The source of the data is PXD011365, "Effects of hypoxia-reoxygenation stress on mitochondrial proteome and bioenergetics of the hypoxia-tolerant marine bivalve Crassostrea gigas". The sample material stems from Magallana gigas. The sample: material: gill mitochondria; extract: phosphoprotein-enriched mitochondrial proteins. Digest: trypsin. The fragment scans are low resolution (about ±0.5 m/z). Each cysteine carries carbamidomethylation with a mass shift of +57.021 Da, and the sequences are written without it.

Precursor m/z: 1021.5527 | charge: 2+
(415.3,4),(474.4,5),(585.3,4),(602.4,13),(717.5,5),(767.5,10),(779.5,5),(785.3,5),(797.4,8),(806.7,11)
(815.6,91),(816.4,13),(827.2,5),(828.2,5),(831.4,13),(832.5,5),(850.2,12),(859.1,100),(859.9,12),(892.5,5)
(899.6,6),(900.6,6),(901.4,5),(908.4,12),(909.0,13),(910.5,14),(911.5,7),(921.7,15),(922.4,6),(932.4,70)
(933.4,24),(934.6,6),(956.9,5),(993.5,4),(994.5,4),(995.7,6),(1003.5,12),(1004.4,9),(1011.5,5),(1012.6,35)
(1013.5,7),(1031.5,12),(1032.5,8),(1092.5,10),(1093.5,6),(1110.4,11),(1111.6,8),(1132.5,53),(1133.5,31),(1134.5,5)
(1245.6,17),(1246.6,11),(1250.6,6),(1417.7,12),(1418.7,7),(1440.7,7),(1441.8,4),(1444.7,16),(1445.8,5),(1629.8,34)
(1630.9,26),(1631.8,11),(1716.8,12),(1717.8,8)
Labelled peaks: y4 474.4; y6-NH3 585.3; y6 602.4; y7 717.5; b8-H2O 779.5; b8 797.4; y16++ 815.6; y8 831.4; y8 13C 832.5; y17++ 859.1; b9-H2O 892.5; y18-H2O++ 899.6; y18++ 908.4; b9 910.5; b9 13C 911.5; y9 932.4; y9 13C 933.4; b10-H2O 993.5; b10-NH3 994.5; b10 1011.5; p-H2O++ 1012.6; y10 1031.5; y10 13C 1032.5; b11-H2O 1092.5; b11 1110.4; b11 13C 1111.6; y11 1132.5; y11 13C 1133.5; y12 1245.6; y12 13C 1246.6; y14 1417.7; y14 13C 1418.7; b14 1440.7; b14 13C 1441.8; y16 1629.8; y16 13C 1630.9; y17 1716.8; y17 13C 1717.8
ID: LLVSPDGDITVTNDGATILK (99%)
Modified residues: none; Explained intensity: 77%; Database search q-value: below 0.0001; Precursor neutral mass: 2041.091 Da; Order not shown by the fragments: P5-D6, G7-D8, G15-A16, T17-K20